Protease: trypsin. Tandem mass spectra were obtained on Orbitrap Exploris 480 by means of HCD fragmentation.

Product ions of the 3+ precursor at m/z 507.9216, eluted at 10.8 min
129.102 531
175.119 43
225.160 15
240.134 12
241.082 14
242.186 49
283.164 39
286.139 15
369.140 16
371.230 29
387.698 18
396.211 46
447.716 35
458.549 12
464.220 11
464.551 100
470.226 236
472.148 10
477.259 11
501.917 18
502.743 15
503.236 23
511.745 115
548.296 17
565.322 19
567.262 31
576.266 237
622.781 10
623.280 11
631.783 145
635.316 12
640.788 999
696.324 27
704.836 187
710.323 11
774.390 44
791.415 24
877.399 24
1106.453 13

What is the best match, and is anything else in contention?
LKEEQCPEAYRR
Confidence in the match: 99%

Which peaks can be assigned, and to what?
175.119 y1, 225.160 b2-NH3, 242.186 b2, 283.164 y4²⁺, 371.230 b3, 387.698 y6-NH3²⁺, 396.211 y6²⁺, 447.716 y7²⁺, 470.226 y11³⁺, 477.259 y3-NH3, 501.917 p-H2O³⁺, 502.743 y8-H2O²⁺, 503.236 y8-NH3²⁺, 511.745 y8²⁺, 548.296 y4-NH3, 565.322 y4, 567.262 y9-H2O²⁺, 576.266 y9²⁺, 631.783 y10-H2O²⁺, 640.788 y10²⁺, 696.324 y11-NH3²⁺, 704.836 y11²⁺, 774.390 y6-NH3, 791.415 y6, 877.399 y7-NH3